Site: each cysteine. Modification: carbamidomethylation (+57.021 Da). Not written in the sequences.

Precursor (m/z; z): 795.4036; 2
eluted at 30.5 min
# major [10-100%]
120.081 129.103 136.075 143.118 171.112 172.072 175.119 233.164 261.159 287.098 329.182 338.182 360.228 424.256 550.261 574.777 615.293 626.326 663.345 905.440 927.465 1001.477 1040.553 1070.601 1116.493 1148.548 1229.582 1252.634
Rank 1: GLGTLFSNHIPDYR (70%) or GLGTLFSNHLPDYR (30%)
Leucine and isoleucine cannot be told apart here.
Neutral mass: 1588.793 Da
Assignments (top candidate):
120.081: imm F
136.075: imm Y
143.118: a2
171.112: b2
175.119: y1
233.164: int LF-28
261.159: int LF
329.182: b4
338.182: y2
424.256: b5-18
550.261: y4
574.777: y9^2
663.345: y5
927.465: b9
1001.477: y8
1040.553: b10
1148.548: y9
1252.634: b12

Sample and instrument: The sample: material: biological traces on historical clothing; extract: SDS-PAGE single band, trypsin digest. Proteins were cut into peptides with trypsin. For these measurements the instrument was Orbitrap Astral.